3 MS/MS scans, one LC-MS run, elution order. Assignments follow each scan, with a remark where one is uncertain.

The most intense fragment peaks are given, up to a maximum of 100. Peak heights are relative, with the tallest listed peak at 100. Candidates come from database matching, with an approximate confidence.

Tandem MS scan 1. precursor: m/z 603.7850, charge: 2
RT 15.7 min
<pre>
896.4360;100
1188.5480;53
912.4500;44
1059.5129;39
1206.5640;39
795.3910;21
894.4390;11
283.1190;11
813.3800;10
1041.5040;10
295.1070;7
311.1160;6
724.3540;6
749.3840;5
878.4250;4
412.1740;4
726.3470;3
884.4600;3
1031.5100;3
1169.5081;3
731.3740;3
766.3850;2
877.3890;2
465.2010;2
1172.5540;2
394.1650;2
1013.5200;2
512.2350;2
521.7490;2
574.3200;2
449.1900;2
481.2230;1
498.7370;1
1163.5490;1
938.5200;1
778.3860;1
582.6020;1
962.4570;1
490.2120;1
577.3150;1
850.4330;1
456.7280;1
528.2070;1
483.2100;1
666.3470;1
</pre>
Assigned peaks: 896.44 = y8+ | 912.45 = b8+ | 1059.51 = b9+ | 1206.56 = prec+ | 795.39 = y7+ | 894.44 = b8-H2O+ | 813.38 = b7+ | 1041.50 = b9-H2O+ | 724.35 = y6+ | 878.43 = y8-H2O+ | 726.35 = b6+ | 521.75 = b9-NH3++ | 456.73 = b8++
Sequences that fit:
- FYTAKDSVFE: 0.99
Modified residues: none
Elemental formula: C57H79N11O18
Taxon: Caenorhabditis elegans
Measured neutral mass: 1205.555 Da

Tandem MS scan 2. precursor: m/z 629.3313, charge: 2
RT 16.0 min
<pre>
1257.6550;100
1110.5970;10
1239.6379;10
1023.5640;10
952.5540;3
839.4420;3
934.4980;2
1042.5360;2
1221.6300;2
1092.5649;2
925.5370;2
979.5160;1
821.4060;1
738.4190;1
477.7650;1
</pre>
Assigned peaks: 1257.66 = prec+ | 1110.60 = b10+ | 1023.56 = b9+ | 952.55 = b8+ | 839.44 = b7+ | 1092.56 = b10-H2O+ | 738.42 = b6+
Sequences that fit:
- [+26.0157]-FAIRSHTLASE: 0.75
Measured neutral mass: 1256.648 Da

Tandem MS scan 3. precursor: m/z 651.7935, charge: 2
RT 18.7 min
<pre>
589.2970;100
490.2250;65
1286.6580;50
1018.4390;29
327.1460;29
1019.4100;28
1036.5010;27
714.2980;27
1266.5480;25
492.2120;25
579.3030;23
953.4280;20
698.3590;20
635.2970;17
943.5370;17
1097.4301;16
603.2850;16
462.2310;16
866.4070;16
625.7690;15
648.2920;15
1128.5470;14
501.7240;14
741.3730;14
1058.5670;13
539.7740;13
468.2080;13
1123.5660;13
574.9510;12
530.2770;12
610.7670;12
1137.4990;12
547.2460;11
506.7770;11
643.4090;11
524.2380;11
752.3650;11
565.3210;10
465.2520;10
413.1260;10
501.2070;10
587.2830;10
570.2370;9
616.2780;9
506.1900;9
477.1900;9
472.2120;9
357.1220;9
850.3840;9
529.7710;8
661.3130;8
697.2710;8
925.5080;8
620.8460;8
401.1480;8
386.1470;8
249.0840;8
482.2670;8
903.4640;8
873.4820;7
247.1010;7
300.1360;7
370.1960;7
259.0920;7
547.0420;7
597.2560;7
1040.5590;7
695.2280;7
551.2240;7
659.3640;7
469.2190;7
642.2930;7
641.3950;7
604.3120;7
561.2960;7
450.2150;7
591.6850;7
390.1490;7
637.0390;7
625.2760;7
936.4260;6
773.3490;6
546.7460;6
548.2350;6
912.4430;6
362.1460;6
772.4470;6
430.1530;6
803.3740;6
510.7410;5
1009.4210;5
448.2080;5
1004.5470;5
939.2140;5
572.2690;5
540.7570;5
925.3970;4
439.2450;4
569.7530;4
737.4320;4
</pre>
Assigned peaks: 589.30 = b5+ | 490.23 = b4+ | 714.30 = y6+ | 953.43 = b8+ | 462.23 = a4+ | 866.41 = b7+ | 1137.50 = b10-H2O+ | 752.37 = b6+ | 472.21 = b4-H2O+ | 697.27 = y6-NH3+ | 551.22 = y5+ | 936.43 = b8-NH3+ | 572.27 = b5-NH3+
Sequences that fit:
- [+42.0106]-IGNYVYNSTTE: 0.85
Modified residues: acetylation on the N-terminus
Elemental formula: C57H83N13O22
Taxon: Caenorhabditis elegans
Measured neutral mass: 1301.572 Da

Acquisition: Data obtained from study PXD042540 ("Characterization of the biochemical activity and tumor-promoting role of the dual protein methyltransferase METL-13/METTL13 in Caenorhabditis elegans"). Sample origin: Caenorhabditis elegans. The digestion used Glu-C.